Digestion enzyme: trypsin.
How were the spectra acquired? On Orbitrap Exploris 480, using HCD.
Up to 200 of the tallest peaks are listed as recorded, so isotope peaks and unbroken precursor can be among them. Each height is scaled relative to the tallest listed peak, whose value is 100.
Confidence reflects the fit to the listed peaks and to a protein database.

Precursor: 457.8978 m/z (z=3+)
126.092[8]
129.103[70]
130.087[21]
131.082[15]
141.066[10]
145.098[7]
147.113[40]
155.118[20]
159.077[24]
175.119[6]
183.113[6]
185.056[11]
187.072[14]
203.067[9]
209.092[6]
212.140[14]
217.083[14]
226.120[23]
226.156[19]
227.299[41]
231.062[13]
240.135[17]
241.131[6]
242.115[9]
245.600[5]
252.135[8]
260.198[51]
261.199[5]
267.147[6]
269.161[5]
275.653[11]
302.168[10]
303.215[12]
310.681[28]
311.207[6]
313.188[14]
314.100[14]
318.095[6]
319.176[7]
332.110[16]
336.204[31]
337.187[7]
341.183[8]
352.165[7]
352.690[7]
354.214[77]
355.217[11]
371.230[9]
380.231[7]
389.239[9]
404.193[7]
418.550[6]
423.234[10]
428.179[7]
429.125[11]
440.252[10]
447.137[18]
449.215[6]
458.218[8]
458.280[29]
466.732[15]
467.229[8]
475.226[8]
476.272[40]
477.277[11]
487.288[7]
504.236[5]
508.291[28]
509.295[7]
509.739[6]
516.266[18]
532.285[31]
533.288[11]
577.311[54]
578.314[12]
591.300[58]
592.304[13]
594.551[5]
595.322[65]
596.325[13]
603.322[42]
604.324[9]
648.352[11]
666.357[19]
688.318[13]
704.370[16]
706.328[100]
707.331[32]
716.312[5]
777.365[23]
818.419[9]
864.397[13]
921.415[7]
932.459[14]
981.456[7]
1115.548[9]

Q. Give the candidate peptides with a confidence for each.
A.
#1 KPQPGSADDSEIK (very high)

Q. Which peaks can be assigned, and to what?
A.
y1-H2O	129.103
y1-NH3	130.087
int(SA-CO)	131.082
int(SA-H2O)	141.066
y1	147.113
int(SA)	159.077
int(DS-H2O)	185.056
int(AD)	187.072
int(DS)	203.067
int(SE)	217.083
int(PQ)	226.120
b2	226.156
int(DD)	231.062
int(PGS)	242.115
y2	260.198
y2 isotope	261.199
int(DSE-H2O)	314.100
int(DDS)	318.095
int(DSE)	332.110
b3-H2O	336.204
b3-NH3	337.187
b3	354.214
b3 isotope	355.217
y3-H2O	371.230
y3	389.239
int(PGSAD)	428.179
int(DDSE)	447.137
int(PQPGS)	467.229
y4	476.272
y4 isotope	477.277
b5	508.291
b5 isotope	509.295
y10 2+	509.739
b6-H2O	577.311
b6-H2O isotope	578.314
y5	591.300
y5 isotope	592.304
b6	595.322
b6 isotope	596.325
b7-H2O	648.352
b7	666.357
y6-H2O	688.318
y6	706.328
y6 isotope	707.331
y7	777.365
y8	864.397
y9	921.415

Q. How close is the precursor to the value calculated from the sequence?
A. From the calculated m/z, 457.8965, an error of +2.8 ppm follows.

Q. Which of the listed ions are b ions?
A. b2, b3, b5, b6 and b7.

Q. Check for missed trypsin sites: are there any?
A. Zero.

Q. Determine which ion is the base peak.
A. The peak at m/z 706.328 is assigned to y6, which represents the last 6 residues (DDSEIK), charge 1+.